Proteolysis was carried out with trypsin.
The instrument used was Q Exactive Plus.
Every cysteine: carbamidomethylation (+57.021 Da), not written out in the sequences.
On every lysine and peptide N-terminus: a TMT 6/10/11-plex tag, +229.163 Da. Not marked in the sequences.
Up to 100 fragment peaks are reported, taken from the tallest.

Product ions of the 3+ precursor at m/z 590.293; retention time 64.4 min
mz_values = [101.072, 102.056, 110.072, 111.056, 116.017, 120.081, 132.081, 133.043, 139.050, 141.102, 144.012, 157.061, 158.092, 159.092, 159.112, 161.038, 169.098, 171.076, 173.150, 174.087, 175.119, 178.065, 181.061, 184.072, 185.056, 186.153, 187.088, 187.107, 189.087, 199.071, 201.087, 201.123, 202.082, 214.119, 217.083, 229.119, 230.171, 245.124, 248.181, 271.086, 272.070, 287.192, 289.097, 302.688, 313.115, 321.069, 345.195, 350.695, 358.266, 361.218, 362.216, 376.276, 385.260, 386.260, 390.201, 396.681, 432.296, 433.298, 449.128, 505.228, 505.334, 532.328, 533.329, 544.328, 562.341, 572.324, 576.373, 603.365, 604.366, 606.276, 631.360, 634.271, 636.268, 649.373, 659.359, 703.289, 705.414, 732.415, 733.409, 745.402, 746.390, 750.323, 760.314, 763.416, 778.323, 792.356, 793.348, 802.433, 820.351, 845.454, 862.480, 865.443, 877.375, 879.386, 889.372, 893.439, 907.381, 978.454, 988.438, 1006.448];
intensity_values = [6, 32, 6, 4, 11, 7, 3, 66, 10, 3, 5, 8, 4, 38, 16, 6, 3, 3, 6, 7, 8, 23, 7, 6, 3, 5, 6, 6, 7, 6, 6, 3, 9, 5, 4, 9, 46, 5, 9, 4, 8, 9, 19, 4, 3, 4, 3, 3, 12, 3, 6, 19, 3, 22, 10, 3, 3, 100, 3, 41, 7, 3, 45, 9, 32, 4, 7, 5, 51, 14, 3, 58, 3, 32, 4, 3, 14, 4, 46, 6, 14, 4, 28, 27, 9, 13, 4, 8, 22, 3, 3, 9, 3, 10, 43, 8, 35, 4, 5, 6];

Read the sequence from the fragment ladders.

The neutral mass calculated from the precursor m/z 590.293 and charge 3+ is 1767.857 Da.

y series read C-terminus first; origin at water plus a proton (19.018):
y1 376.276: +357.258 = K(+229.16)
y2 433.298: +57.022 = G
y3 562.341: +129.043 = E
y4 649.373: +87.032 = S
y5 763.416: +114.043 = N
y6 862.480: +99.064 = V
Beyond the last y ion, up to the whole peptide (MH+): 906.38 = unidentified residues

Take a proton (1.007) as the start and read the b series from the N-terminus:
b1 390.201: +389.194 = C(+57.02) with the terminal +229.16
b2 505.228: +115.027 = D
b3 634.271: +129.043 = E
b4 820.351: +186.080 = W
b5 907.381: +87.030 = S
b6 1006.448: +99.067 = V

The peptide comes out as CDEWSVNSEGK, calculated mass 1767.850 Da.

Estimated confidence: firm
Ions assigned:
* 433.30 = y2+
* 133.04 = imm C(cam)
* 634.27 = b3+
* 230.17 = intact tag
* 889.37 = b5-H2O+
* 505.23 = b2+
* 159.09 = imm W
* 907.38 = b5+
* 102.06 = imm E
* 649.37 = y4+
* 562.34 = y3+
* 763.42 = y5+
* 820.35 = b4+
* 376.28 = y1+
* 746.39 = y5-NH3+
* 606.28 = a3+
* 792.36 = a4+
* 358.27 = y1-H2O+
* 879.39 = a5+
* 390.20 = b1+
* 544.33 = y3-H2O+
* 1006.45 = b6+
* 745.40 = y5-H2O+
* 988.44 = b6-H2O+
* 978.45 = a6+
* 845.45 = y6-NH3+
* 631.36 = y4-H2O+
* 862.48 = y6+